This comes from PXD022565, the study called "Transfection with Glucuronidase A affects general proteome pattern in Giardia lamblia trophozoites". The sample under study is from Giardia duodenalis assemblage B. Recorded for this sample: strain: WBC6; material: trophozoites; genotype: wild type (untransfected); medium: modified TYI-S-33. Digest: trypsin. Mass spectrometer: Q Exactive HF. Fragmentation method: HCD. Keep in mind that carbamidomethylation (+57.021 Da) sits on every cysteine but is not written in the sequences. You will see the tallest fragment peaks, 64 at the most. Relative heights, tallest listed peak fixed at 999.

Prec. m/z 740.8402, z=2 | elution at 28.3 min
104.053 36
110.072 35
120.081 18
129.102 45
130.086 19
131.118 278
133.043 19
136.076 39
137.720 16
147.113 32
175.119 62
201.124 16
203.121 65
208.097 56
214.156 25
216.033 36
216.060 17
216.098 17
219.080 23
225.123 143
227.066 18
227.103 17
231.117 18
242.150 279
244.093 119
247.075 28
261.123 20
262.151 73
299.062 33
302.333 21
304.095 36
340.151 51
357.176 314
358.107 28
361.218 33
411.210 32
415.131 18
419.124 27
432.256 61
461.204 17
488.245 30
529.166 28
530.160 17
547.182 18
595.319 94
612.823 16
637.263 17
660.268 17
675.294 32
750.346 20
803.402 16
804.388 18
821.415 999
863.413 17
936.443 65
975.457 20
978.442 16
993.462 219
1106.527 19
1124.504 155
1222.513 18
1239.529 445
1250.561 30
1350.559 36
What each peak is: 104.053 = M immonium, 136.076 = Y immonium, 175.119 = y1, 214.156 = a2, 216.098 = int QD-CO, 219.080 = int DM-CO, 225.123 = b2-NH3, 227.103 = int PE, 242.150 = b2, 244.093 = int QD, 247.075 = int DM, 262.151 = y2, 304.095 = int DMG, 340.151 = b3-NH3, 357.176 = b3, 361.218 = y3, 411.210 = y7(2+), 419.124 = int DMGD, 432.256 = y4, 461.204 = int PEYA, 595.319 = y5, 660.268 = b6, 675.294 = y12-H2O(2+), 803.402 = y7-H2O, 804.388 = y7-NH3, 821.415 = y7, 936.443 = y8, 975.457 = y9-H2O, 993.462 = y9, 1124.504 = y10, 1222.513 = y11-NH3, 1239.529 = y11, 1350.559 = y12-NH3
Best hit: LQDMGDPEYAVSR
Match probability: 0.99
Calculated mass: 1479.6664 Da | Precursor error: -0.4 ppm | Backbone bonds with an ion: 10 of 12 | Residues the ladder does not order: L1-Q2, P7-E8